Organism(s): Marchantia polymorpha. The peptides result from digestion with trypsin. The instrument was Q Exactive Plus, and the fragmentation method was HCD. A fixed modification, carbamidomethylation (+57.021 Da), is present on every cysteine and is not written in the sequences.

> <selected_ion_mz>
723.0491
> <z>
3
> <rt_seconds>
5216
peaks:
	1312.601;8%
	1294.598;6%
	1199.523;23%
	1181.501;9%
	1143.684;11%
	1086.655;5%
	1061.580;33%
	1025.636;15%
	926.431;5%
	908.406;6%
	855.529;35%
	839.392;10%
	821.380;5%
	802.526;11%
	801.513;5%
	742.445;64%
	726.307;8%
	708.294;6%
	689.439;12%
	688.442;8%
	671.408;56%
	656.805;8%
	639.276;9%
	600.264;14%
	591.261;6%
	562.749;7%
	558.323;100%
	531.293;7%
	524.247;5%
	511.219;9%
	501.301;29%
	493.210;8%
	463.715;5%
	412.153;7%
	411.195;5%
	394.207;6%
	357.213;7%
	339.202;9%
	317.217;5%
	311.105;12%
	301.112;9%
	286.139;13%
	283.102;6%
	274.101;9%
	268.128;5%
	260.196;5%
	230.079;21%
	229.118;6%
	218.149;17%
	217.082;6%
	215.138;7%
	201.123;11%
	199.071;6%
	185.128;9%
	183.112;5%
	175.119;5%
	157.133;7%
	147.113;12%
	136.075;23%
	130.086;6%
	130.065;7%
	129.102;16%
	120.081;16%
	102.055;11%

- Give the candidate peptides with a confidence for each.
  YM[+15.9949]TVQSLSSEGLLALGPSVAK
Conf.: 0.99

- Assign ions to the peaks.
  147.113 is y1+; 218.149 is y2+; 317.217 is y3+; 501.301 is y5+; 558.323 is y6+; 671.408 is y7+; 742.445 is y8+; 855.529 is y9+; 1025.636 is y11+; 311.105 is b2+; 412.153 is b3+; 511.219 is b4+; 639.276 is b5+; 726.307 is b6+; 839.392 is b7+; 926.431 is b8+; 1199.523 is b11+; 1312.601 is b12+; 129.102 is y1-H2O+; 130.086 is y1-NH3+; 201.123 is y2-NH3+; 493.210 is b4-H2O+; 708.294 is b6-H2O+; 821.380 is b7-H2O+; 1294.598 is b12-H2O+; 157.133 is int LA-CO; 185.128 is int LA; 199.071 is int SE-H2O; 217.082 is int SE; 274.101 is int SEG; 339.202 is int ALGP; 102.055 is imm. E; 136.075 is imm. Y

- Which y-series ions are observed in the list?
  y1, y2, y3, y5, y6, y7, y8, y9 and y11.